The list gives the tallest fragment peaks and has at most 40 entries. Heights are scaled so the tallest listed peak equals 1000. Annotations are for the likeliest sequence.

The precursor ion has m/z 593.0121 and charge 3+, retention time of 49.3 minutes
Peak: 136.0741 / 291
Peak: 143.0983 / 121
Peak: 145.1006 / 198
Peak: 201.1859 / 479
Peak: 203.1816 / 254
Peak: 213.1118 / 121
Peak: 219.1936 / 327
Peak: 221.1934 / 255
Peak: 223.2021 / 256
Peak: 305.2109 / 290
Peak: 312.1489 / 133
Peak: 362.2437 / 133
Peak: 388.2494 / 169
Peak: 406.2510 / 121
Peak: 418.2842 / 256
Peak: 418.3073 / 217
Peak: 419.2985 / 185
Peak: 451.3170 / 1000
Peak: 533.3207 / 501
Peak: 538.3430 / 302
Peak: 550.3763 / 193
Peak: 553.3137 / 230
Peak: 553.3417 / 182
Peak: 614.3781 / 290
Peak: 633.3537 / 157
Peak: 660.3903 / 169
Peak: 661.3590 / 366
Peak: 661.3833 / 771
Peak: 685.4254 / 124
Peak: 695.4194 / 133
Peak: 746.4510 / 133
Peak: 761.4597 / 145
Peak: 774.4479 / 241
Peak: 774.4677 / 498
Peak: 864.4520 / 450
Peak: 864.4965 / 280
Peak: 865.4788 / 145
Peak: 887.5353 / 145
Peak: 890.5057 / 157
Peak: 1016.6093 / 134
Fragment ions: 451.3170 [y1 +K[+304.2054]], 614.3781 [y2 +Y], 761.4597 [y3 +F], 890.5057 [y4 +E], 533.3207 [b2 +[+304.2054]-LD], 661.3833 [b3 +Q], 774.4677 [b4 +L], 887.5353 [b5 +I], 1016.6093 [b6 +E], 136.0741 [immonium Y], 305.2109 [cleaved tag]
Sequence: [+304.2054]-LDQLIEFYK[+304.2054]
Confidence: secure
Next best: n/a
Formula: C70[13C]14H133N17[15N]2O22; Calculated monoisotopic mass: 1776.0283 Da; Mass error: -7.8 ppm; Matched intensity: 40%; Bond coverage: 7 of 8; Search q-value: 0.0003; Protein match: phosphatidylinositol-3,4,5-trisphosphate 5-phosphatase (INPP5D, A0ABI8A194); Position in protein: 79-87; Precursor neutral mass: 1776.014 Da

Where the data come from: Organism: Felis catus. The protease used was trypsin. Tandem mass spectra were obtained on TripleTOF 5600.